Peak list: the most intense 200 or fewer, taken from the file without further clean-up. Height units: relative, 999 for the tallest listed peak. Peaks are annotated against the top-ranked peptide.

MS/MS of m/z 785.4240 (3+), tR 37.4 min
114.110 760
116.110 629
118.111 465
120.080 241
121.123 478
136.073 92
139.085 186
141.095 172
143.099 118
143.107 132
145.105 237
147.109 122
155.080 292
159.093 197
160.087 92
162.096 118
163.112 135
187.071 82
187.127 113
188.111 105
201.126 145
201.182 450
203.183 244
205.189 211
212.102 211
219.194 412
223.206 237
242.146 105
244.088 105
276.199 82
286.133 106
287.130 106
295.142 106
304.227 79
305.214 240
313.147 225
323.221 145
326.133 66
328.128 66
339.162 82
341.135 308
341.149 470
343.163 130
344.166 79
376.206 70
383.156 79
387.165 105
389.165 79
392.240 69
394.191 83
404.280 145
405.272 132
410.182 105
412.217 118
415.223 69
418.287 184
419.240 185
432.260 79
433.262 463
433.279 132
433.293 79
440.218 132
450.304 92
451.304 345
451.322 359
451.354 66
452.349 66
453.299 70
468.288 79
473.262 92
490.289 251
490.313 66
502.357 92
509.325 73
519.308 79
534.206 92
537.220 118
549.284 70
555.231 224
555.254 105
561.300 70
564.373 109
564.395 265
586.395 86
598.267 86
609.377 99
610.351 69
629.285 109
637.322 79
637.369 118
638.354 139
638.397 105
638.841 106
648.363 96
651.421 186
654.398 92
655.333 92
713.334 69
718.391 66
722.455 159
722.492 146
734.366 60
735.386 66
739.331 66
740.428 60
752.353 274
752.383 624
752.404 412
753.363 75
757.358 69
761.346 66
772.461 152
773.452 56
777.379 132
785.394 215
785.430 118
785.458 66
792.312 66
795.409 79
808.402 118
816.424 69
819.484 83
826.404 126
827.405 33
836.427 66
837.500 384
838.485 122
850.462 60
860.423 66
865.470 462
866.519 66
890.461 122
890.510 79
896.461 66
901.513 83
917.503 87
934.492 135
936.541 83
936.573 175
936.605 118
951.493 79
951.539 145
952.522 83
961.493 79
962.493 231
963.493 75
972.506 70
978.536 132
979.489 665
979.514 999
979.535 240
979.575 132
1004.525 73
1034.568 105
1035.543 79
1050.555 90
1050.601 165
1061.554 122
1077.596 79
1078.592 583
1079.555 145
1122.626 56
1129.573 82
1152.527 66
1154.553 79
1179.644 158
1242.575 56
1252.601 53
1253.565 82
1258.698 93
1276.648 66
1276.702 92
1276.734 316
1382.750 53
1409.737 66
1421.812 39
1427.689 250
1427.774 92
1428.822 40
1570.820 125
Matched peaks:
* 451.32 = y1
* 564.40 = y2
* 651.42 = y3
* 837.50 = y5
* 936.57 = y6
* 1122.63 = y8
* 1179.64 = y9
* 1276.70 = y10
* 961.49 = y16++
* 433.28 = b1
* 490.29 = b2
* 637.37 = b3
* 752.38 = b4
* 865.47 = b5
* 979.51 = b6
* 1078.59 = b7
* 819.48 = y5-H2O
* 1258.70 = y10-H2O
* 850.46 = y14-H2O++
* 952.52 = y16-H2O++
* 473.26 = b2-NH3
* 734.37 = b4-H2O
* 962.49 = b6-NH3
* 1061.55 = b7-NH3
* 405.27 = a1
* 609.38 = a3
* 785.43 = prec+++
* 212.10 = internal-PGG
* 343.16 = internal-DLN
* 305.21 = whole tag
* 114.11 = reporter ion
* 116.11 = reporter ion
* 118.11 = reporter ion
* 963.49 = b6-NH3 13C
Sequence: [+304.2054]-QGFDLNVPGGEVDASLK[+304.2054]
Posterior probability: 0.99
Other contenders: none close
Mods: an iTRAQ 8-plex tag on the N-terminus and an iTRAQ 8-plex tag on K17
Elemental formula: C90[13C]14H168N26[15N]2O33
Calculated mass: 2353.2739 Da
Mass error: -10.1 ppm
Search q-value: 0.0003
Protein's organism: Felis catus
Order taken from the database: G10-E11, D13-A14

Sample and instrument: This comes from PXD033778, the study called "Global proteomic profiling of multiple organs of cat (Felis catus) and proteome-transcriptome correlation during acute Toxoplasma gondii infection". Sample species: Felis catus. Proteolysis: trypsin. MS used: TripleTOF 5600.